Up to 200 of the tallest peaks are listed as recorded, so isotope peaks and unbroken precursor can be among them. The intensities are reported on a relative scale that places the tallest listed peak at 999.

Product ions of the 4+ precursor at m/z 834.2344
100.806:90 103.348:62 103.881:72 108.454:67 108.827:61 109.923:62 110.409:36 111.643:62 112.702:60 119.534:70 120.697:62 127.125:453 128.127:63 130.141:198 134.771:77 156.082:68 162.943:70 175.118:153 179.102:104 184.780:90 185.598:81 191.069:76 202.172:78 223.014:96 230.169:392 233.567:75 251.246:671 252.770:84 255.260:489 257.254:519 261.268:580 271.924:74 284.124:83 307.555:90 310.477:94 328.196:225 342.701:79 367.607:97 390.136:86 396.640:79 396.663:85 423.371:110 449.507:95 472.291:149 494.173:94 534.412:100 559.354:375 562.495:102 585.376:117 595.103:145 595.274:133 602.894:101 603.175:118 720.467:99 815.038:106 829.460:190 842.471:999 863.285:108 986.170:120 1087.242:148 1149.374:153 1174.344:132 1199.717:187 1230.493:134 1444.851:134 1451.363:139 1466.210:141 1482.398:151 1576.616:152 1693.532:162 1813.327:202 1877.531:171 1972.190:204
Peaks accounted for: tag reporter 127.125, tag reporter 128.127, tag reporter 130.141, y1 175.118, tag ion 230.169, b2 472.291, y5 559.354, b3 585.376, y8 842.471, y9 1199.717, b23++ 1444.851
Peptide candidates:
#1 [+229.1629]-LELARPALEEAEAALNTIK[+229.1629]PADIATVR (probable)
Chemical formula: C142[13C]8H255N37[15N]2O45 | Calculated monoisotopic mass: 3332.9073 Da | From protein: Dynein heavy chain, axonemal (MGAL_10B002493, A0A8B6FN07) | Position in protein: 2625-2651 | Taxon: Mytilus galloprovincialis | Order not fixed by the main ion series: L1-E2, A4-I18, P20-D22, A24-V26

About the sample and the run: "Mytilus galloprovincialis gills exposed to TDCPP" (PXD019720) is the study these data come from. The specimen is from Mytilus galloprovincialis. Experimental condition: run type: fraction series; material: gills; mixed conditions: control, solvent control (acetone) and TDCPP 10 µg/L at 7 and 28 days; extract: high pH reversed-phase peptide fraction; fraction: fraction 7. Protein digestion was performed with trypsin. Measurements were performed with LTQ Orbitrap Elite as the instrument.